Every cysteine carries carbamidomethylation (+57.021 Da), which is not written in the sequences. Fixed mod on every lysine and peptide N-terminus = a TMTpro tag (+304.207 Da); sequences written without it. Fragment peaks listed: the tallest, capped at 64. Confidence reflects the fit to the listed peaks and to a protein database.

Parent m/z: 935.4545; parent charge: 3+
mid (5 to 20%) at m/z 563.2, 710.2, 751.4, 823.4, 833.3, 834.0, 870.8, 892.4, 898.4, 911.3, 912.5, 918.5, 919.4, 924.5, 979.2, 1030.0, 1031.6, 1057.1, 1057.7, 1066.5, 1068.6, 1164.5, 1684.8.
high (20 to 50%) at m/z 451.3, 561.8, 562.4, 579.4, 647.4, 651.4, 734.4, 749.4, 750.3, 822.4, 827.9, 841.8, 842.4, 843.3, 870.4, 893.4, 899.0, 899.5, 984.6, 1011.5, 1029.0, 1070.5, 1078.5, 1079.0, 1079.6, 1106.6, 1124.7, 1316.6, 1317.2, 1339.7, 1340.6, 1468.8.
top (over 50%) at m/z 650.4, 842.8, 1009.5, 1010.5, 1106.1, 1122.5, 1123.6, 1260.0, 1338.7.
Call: MCINSVGN[Deamidated]GDIDTPFEVSQFLR (85%)
Formula: C115[13C]7H191N29[15N]2O40S2; Error: -2.3 ppm; Intensity explained: 28%; Bonds covered: 6 of 21
Interpreted peaks: 650.4 y_5, 1009.5 b_6, 1338.7 y_11, 1122.5 y_9, 1339.7 y_11 iso1, 842.4 b_13(2+), 1029.0 b_16(2+), 749.4 y_6, 561.8 y_9(2+), 870.4 y_15(2+), 1078.5 b_17(2+), 651.4 y_5 iso1, 892.4 b_5-18, 1066.5 b_7, 898.4 y_16(2+), 1164.5 b_8-17

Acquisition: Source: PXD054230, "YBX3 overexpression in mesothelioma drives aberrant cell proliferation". The biological source of the sample is Homo sapiens. Experimental condition: material: cultured cells; mixed conditions: mesothelioma patient-derived cell lines 7T, 8T, 13T and healthy primary control cells. The sample was digested using trypsin. Acquisition: CID on Orbitrap Fusion Lumos. Low-resolution MS/MS; allow 0.5 m/z on fragment masses.